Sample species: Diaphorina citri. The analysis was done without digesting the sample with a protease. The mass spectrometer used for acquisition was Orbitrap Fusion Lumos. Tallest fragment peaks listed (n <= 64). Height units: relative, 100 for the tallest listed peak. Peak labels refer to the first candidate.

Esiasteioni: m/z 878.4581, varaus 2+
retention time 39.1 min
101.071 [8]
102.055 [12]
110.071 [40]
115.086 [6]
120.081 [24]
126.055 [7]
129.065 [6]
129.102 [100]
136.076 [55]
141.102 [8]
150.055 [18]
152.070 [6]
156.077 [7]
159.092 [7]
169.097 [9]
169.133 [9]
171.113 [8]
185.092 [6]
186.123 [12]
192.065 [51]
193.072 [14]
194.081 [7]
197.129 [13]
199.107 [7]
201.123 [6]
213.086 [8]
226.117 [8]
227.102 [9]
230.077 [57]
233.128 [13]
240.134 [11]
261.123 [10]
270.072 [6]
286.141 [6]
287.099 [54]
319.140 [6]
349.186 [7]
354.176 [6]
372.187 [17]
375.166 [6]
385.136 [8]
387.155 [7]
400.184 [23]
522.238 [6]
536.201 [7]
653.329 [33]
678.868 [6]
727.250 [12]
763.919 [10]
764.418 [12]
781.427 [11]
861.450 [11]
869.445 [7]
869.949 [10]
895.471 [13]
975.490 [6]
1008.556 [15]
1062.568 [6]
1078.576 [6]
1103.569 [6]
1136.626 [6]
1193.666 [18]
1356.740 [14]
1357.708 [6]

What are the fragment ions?
y6+ (653.329); y7+ +K (781.427); y8+ +N (895.471); y9+ +I (1008.556); y10+ +K (1136.626); y11+ +G (1193.666); y12+ +Y (1356.740); y12++ (678.868); y14++ +GL (763.919); b2+ +ND (230.077); b3+ +G (287.099); b4+ +L (400.184); b8+ (861.450); b9+ +N (975.490); b10+ +K (1103.569); b3-NH3+ (270.072); a4+ (372.187); precursor-H2O++ (869.445); precursor-NH3++ (869.949); int. GL (171.113); int. GK (186.123); int. PY-CO (233.128); int. PY (261.123); int. DGL (286.141); int. YGK (349.186); int. PYGG (375.166); int. PYGGF (522.238); imm(F) (120.081); imm(Y) (136.076); y14++ M+1 (764.418)

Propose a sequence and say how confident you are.
NDGLYGKINKPYGGFL
Reliability: high, 99%

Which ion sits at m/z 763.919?
m/z 763.919 is assigned as y14++, that is, the last 14 residues (GLYGKINKPYGGFL), charge 2+.

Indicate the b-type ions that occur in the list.
b2, b3, b4, b8, b9 and b10.

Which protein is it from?
Skin secretory protein xP2-like (LOC108252384, A0A1S4EBM6), residues 517 to 532.